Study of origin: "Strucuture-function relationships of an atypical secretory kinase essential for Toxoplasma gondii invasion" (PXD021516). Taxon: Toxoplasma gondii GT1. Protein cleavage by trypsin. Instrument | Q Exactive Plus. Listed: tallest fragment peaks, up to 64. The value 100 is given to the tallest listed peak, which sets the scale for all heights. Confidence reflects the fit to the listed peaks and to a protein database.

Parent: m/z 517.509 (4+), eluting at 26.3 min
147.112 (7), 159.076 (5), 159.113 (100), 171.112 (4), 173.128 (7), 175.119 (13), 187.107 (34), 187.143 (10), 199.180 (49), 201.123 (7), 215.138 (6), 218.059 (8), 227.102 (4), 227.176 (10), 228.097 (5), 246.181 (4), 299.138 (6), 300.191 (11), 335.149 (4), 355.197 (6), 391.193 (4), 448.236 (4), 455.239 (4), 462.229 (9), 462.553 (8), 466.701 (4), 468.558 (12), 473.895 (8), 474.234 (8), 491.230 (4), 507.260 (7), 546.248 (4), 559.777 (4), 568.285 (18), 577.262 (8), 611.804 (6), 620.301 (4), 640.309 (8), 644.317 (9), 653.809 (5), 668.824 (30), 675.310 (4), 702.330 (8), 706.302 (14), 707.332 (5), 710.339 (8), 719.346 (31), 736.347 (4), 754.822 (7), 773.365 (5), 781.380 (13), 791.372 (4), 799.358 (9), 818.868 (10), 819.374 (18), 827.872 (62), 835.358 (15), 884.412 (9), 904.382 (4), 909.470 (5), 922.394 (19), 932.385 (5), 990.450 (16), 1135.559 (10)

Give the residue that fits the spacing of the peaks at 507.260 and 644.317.
Gap: 137.057 | Match: histidine (H) | Residue mass: 137.059

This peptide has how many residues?
The peptide has 19 residues.

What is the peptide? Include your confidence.
SVIIGC[Carbamidomethyl]TGGSPEKHHC[Carbamidomethyl]TVK, near certain, 99%

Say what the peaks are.
| m/z | ion |
|---|---|
| 159.113 | a2 |
| 827.872 | y15^2 |
| 199.180 | int(II-CO) |
| 187.107 | b2 |
| 719.346 | y13^2 |
| 668.824 | y12^2 |
| 819.374 | y15-H2O^2 isotope |
| 568.285 | y9^2 |
| 781.380 | y6 |
| 300.191 | b3 |
| 818.868 | y15-H2O^2 |
| 1135.559 | y9 |
| 227.176 | int(II) |
| 799.358 | y14^2 |
| 644.317 | y5 |
| 884.412 | y16^2 |
| 640.309 | y11^2 |
| 218.059 | int(GC[Carbamidomethyl]) |
| 710.339 | y13-H2O^2 |
| 507.260 | y4 |
| 147.112 | y1 |
| 173.128 | int(TV-CO) |
| 201.123 | int(TV) |
| 355.197 | int(PEK) |
| 611.804 | y10^2 |
| 909.470 | y7 |
| 159.076 | int(TG) |
| 559.777 | y9-NH3^2 |
| 171.112 | int(IG) |
| 246.181 | y2 |
| 391.193 | y6^2 |
| 227.102 | int(PE) |
| 455.239 | y7^2 |

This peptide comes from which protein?
Major surface antigen p30 (P13664), residues 280 to 298 (shared; other genes: 3).

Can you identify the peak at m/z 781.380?
That peak, m/z 781.380, is y6: the last 6 residues (HHCTVK), charge 1+.